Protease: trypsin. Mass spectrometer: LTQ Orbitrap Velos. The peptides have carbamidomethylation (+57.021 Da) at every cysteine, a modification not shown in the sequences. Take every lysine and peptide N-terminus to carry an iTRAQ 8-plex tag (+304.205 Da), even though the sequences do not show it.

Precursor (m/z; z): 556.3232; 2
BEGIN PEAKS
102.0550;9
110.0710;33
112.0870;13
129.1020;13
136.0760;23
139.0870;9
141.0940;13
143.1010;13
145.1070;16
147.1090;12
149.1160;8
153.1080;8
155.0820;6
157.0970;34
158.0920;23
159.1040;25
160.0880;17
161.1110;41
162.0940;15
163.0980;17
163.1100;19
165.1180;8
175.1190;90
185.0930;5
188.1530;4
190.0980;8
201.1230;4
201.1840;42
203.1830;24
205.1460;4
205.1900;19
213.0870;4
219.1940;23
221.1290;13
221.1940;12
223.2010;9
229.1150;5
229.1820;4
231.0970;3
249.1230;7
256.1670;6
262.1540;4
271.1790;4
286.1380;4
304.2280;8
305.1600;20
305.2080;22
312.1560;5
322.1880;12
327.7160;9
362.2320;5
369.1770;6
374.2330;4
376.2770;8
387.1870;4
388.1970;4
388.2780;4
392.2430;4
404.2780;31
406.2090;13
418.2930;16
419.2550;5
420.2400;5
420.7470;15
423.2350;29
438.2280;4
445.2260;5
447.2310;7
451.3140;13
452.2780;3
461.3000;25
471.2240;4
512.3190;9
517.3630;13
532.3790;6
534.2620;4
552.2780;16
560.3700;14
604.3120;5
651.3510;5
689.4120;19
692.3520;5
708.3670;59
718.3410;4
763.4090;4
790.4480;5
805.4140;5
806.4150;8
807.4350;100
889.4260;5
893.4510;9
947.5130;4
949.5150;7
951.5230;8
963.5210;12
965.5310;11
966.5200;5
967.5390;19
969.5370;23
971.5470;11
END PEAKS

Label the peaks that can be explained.
y1 at 175.12 | y2 at 322.19 | y3 at 423.24 | y4 at 552.28 | y5 at 651.35 | y6 at 708.37 | b1 at 404.28 | b2 at 461.30 | b3 at 560.37 | b4 at 689.41 | y1-NH3 at 158.09 | y2-NH3 at 305.16 | y3-NH3 at 406.21 | y4-H2O at 534.26 | a3 at 532.38 | int(GVQ(+0.98)) at 286.14 | int(GVQ(+0.98)T) at 387.19 | immonium R-NH3 at 112.09

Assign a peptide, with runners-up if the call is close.
VGVQ(+0.98)TFR 0.99

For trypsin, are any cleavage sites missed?
No missed sites.

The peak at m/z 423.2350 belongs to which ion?
Assignment for m/z 423.2350: y3, i.e. the last 3 residues (TFR), charge 1+.

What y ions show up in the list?
y1, y2, y3, y4, y5 and y6.

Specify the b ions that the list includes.
b1, b2, b3 and b4.